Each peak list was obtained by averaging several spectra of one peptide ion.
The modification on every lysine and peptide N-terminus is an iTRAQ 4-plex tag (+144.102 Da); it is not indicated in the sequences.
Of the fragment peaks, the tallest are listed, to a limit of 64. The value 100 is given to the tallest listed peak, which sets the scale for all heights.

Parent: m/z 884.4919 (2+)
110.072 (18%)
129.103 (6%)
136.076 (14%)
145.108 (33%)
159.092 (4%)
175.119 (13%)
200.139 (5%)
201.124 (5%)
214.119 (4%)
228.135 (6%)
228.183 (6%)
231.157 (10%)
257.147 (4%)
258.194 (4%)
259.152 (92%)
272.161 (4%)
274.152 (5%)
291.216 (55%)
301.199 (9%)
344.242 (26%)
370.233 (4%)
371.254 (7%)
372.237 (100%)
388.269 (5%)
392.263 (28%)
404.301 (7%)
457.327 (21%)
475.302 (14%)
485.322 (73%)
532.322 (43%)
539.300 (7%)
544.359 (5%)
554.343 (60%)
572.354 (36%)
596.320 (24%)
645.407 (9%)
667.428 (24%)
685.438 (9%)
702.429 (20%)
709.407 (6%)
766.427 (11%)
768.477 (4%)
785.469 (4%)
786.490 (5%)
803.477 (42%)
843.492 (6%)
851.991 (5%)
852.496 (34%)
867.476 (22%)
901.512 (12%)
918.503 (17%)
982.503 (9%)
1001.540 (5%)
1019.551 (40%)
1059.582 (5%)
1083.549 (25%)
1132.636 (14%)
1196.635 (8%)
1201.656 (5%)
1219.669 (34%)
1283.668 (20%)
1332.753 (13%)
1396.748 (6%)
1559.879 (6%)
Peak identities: 291.216 is y1 +K, 392.263 is y2 +T, 539.300 is y3 +M(ox), 596.320 is y4 +G, 709.407 is y5 +I, 766.427 is y6 +G, 867.476 is y7 +T, 982.503 is y8 +D, 1083.549 is y9 +T, 1196.635 is y10 +I, 1283.668 is y11 +S, 1396.748 is y12 +L, 259.152 is b1 +N, 372.237 is b2 +I, 485.322 is b3 +L, 572.354 is b4 +S, 685.438 is b5 +I, 786.490 is b6 +T, 901.512 is b7 +D, 1059.582 is b9 +TG, 475.302 is y3-CH4SO, 532.322 is y4-CH4SO, 645.407 is y5-CH4SO, 702.429 is y6-CH4SO, 803.477 is y7-CH4SO, 918.503 is y8-CH4SO, 1019.551 is y9-CH4SO, 1132.636 is y10-CH4SO, 1219.669 is y11-CH4SO, 1332.753 is y12-CH4SO, 554.343 is b4-H2O, 667.428 is b5-H2O, 768.477 is b6-H2O, 231.157 is a1, 344.242 is a2, 457.327 is a3, 544.359 is a4, 852.496 is precursor-CH4SO++, 201.124 is internal LS, 228.135 is internal GIG, 272.161 is internal TGI, 145.108 is intact tag
Putative IDs:
1. NILSITDTGIGM(ox)TK 0.99
Modified residues: oxidation on M12
Chemical formula: C70[13C]6H134N18[15N]2O25S
Backbone bonds with an ion: 13 of 13

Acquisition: Species of origin: Plasmodium falciparum. The data were collected using HCD fragmentation.